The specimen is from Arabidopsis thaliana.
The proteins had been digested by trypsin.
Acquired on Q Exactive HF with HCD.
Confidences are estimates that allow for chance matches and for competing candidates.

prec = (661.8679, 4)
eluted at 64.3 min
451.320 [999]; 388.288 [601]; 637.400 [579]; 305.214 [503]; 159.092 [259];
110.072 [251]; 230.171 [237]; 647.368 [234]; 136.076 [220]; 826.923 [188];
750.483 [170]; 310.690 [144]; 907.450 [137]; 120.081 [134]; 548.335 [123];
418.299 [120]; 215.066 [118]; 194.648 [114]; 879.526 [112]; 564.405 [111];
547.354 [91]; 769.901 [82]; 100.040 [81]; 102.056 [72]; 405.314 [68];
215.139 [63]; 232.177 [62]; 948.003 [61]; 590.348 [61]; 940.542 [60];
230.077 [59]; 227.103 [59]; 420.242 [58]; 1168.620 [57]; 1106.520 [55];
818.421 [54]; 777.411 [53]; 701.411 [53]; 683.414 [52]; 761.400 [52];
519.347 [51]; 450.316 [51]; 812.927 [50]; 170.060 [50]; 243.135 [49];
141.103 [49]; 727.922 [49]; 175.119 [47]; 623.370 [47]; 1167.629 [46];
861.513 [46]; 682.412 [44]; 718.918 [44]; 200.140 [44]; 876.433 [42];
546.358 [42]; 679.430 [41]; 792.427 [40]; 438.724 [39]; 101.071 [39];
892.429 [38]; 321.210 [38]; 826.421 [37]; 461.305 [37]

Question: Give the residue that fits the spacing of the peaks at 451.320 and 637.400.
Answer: Difference 186.080, in line with tryptophan (W) (residue mass 186.079).

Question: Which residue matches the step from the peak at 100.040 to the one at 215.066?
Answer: Gap of 115.026 observed, consistent with residue mass 115.027 for aspartate (D).

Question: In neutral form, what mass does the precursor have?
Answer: 2643.442 Da [(m/z − 1.00728) × 4].

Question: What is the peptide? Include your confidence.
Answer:
1) [Acetyl]-GDK[TMTpro]NDDDK[TMTpro]NIEIWK[TMTpro] [near certain]

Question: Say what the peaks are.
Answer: b1 100.040 | imm(E) 102.056 | imm(W) 159.092 | b2 215.066 | int IE-CO 215.139 | int ND 230.077 | int IE 243.135 | whole tag 305.214 | y2-NH3(2+) 310.690 | b5(2+) 438.724 | y1 451.320 | int K[TMTpro]N 547.354 | int DK[TMTpro] 548.335 | y2 637.400 | b3 647.368 | y3 750.483 | b8(2+) 769.901 | int DK[TMTpro]ND 777.411 | b9(2+) 826.923 | y4-H2O 861.513 | b5 876.433 | y4 879.526
Probably mixed in: [TMTpro]-DLGMADHGGFDLK[TMTpro]/3 at m/z 662.02, with y2 564.405 | b3 590.348 | y3 679.430 | b5 792.427 | b6 907.450 | y6 940.542